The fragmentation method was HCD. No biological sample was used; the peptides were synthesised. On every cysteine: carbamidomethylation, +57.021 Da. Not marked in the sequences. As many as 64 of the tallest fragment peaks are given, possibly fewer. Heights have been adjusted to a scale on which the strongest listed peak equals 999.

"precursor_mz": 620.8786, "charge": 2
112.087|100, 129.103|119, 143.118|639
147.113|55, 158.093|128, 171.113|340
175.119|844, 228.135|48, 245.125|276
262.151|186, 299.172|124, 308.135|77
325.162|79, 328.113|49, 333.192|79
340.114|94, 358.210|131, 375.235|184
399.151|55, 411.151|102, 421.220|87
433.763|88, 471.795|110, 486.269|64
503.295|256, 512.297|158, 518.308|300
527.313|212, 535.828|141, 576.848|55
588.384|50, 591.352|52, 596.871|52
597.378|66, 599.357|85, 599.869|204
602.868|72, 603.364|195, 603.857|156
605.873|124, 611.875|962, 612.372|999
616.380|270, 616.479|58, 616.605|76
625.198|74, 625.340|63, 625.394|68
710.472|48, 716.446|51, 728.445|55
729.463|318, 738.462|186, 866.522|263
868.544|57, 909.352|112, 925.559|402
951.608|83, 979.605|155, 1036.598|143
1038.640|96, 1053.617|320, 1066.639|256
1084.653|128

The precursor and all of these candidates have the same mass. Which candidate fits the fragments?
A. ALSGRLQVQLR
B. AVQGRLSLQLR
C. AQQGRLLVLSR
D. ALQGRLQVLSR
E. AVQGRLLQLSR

E fits best. b and y ions that find a matching peak: 2 for A, 9 for B, 7 for C, 7 for D and 16 for E.

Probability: 0.99
Interpreted peaks: 112.087 (Imm-R-NH3), 143.118 (a2), 158.093 (y1-NH3), 171.113 (b2), 175.119 (y1), 228.135 (int(VQ)), 245.125 (y2-NH3), 262.151 (y2), 299.172 (b3), 358.210 (y3-NH3), 375.235 (y3), 433.763 (b8^2), 471.795 (y8^2), 486.269 (y4-NH3), 503.295 (y4), 512.297 (b5), 527.313 (y9-NH3^2), 535.828 (y9^2), 576.848 (y10-NH3^2), 599.357 (y5-NH3), 611.875 (parent-H2O^2), 612.372 (parent-NH3^2), 616.380 (y5), 710.472 (a7), 729.463 (y6), 738.462 (b7), 866.522 (b8), 868.544 (y7-NH3), 925.559 (y8-NH3), 951.608 (a9), 979.605 (b9), 1038.640 (a10), 1053.617 (y9-NH3), 1066.639 (b10)